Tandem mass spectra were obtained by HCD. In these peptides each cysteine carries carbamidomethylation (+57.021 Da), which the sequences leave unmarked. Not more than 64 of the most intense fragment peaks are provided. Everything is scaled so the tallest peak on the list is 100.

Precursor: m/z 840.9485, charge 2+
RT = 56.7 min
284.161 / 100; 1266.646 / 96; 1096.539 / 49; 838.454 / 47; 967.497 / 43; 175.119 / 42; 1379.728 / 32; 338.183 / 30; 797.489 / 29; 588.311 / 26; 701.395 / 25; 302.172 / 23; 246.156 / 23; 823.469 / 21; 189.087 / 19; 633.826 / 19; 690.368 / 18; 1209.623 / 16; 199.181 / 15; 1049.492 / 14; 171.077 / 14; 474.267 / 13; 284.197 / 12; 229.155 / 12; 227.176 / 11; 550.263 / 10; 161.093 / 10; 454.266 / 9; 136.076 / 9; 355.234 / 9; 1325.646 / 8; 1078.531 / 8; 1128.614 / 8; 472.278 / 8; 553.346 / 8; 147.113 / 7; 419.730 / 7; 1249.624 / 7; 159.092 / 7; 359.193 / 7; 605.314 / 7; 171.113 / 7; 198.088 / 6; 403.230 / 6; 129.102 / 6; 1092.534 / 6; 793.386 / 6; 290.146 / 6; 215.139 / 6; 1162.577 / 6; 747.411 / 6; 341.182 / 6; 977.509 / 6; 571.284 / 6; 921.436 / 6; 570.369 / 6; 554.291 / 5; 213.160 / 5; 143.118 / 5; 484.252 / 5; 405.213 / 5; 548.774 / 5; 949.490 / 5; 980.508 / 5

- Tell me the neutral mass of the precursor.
  From (m/z − 1.00728) × 2 we get 1679.882 Da.

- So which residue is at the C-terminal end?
  Arginine [R].

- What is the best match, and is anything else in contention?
  #1 STLLGLEEHLNALDR 99%

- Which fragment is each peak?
  143.118 LG-CO internal, 161.093 a2, 171.077 b2-H2O, 171.113 LG internal, 175.119 y1, 189.087 b2, 199.181 LL-CO internal, 215.139 TL internal, 227.176 LL internal, 284.161 b3-H2O, 284.197 LLG internal, 290.146 y2, 302.172 b3, 403.230 y3, 419.730 y7++, 454.266 b5-H2O, 472.278 b5, 474.267 y4, 484.252 y8++, 548.774 y9++, 571.284 y5-NH3, 588.311 y5, 605.314 y10++, 633.826 y11++, 690.368 y12++, 701.395 y6, 838.454 y7, 949.490 y8-H2O, 967.497 y8, 980.508 b9, 1078.531 y9-H2O, 1096.539 y9, 1209.623 y10, 1249.624 y11-NH3, 1266.646 y11, 1379.728 y12

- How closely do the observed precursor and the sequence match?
  theoretical_mz=840.9494; error=-1.1 ppm.

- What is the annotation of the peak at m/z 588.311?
  What appears at m/z 588.311 is y5, namely the last 5 residues (NALDR), charge 1+.